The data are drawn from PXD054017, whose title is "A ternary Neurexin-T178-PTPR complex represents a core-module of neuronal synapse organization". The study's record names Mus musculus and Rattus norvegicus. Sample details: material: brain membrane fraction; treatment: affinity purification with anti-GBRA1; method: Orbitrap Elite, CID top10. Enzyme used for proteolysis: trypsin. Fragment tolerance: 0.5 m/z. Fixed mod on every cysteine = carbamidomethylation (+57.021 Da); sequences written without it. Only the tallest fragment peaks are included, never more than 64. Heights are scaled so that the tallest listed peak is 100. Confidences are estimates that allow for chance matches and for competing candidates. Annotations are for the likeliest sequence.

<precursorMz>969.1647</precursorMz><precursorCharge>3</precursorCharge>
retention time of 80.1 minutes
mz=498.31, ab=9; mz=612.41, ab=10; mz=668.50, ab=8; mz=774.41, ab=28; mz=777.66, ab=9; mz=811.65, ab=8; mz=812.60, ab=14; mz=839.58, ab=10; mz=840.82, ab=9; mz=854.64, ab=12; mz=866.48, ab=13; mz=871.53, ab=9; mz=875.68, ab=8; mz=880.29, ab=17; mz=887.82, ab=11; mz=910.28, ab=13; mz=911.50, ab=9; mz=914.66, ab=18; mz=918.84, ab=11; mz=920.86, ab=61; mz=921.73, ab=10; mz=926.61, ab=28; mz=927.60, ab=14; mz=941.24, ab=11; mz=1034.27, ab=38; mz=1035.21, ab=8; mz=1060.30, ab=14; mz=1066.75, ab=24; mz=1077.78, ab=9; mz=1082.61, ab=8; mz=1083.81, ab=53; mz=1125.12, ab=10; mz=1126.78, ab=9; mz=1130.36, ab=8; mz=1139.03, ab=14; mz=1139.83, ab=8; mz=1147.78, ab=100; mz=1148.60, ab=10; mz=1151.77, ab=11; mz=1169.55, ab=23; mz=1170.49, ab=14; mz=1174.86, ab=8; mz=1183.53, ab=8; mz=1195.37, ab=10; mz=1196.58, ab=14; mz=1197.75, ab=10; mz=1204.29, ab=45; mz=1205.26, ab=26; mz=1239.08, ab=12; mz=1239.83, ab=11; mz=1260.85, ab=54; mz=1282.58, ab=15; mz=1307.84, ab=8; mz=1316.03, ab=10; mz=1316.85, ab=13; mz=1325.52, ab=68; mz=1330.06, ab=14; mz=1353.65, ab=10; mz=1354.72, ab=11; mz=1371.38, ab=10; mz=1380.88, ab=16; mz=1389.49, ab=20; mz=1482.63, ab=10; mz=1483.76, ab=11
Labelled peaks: 498.31 = y4+; 612.41 = b5+; 668.50 = y12-H2O++; 774.41 = y6+; 811.65 = a7+; 812.60 = b14++; 839.58 = b7+; 918.84 = y16++; 926.61 = y24+++; 1034.27 = y18++; 1066.75 = b19++; 1082.61 = y9+; 1083.81 = y19++; 1147.78 = y20++; 1169.55 = y10+; 1170.49 = y10+ M+1; 1204.29 = y21++; 1260.85 = y22++; 1282.58 = y11+; 1325.52 = y23++; 1330.06 = b23++; 1353.65 = y12+; 1371.38 = b24-H2O++; 1389.49 = y24++; 1482.63 = y13+; 1483.76 = y13+ M+1
Best match: KQEIIKVTEQLIEAISNGDFESYTK and a sodium ion in place of a proton (+21.982 Da), position not fixed by the fragments
Probability correct: 0.90